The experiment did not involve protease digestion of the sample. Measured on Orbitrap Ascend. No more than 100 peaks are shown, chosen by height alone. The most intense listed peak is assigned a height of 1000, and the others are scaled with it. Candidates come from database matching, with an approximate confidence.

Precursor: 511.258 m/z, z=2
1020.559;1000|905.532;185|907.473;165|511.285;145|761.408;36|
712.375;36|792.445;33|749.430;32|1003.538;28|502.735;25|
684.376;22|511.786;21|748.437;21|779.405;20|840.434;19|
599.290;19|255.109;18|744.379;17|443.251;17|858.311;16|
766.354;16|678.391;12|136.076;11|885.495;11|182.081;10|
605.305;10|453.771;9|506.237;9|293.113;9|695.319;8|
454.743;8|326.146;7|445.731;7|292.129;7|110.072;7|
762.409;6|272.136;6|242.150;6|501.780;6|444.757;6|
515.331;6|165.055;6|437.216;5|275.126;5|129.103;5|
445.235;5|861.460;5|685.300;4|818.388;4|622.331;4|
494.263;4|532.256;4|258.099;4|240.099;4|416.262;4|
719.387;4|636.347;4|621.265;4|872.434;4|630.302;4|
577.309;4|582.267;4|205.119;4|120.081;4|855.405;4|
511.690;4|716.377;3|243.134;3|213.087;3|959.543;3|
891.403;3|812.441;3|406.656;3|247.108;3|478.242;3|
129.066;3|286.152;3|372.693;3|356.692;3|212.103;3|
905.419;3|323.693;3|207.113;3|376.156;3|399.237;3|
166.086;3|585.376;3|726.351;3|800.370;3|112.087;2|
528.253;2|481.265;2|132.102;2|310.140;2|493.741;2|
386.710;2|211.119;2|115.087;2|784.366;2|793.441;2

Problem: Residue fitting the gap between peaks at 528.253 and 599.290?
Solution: It works out to 71.037, which fits alanine (A) (residue mass 71.037).

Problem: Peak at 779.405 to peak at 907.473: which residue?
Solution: Gap: 128.068 | Match: glutamine (Q) | Residue mass: 128.059

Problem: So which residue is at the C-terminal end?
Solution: Tyrosine (Y)

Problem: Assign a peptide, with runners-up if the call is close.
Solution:
  NQREALQY, near certain

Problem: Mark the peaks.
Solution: immonium R-NH3 = 112.087, immonium Y = 136.076, y1 = 182.081, y2-H2O = 292.129, y2-NH3 = 293.113, y2 = 310.140, b6²⁺ = 356.692, y7-H2O²⁺ = 445.235, y4 = 494.263, b4 = 528.253, b5-NH3 = 582.267, b5 = 599.290, a6 = 684.376, b6 = 712.375, y6 = 779.405, a7 = 812.441, b7 = 840.434, y7 = 907.473
Likely also present: DRAYVRQL (2+), giving y1 = 132.102, b2 = 272.136, y3 = 416.262, b4 = 506.237, y4 = 515.331, b5 = 605.305, y5 = 678.391, y6 = 749.430, b6 = 761.408, y7 = 905.532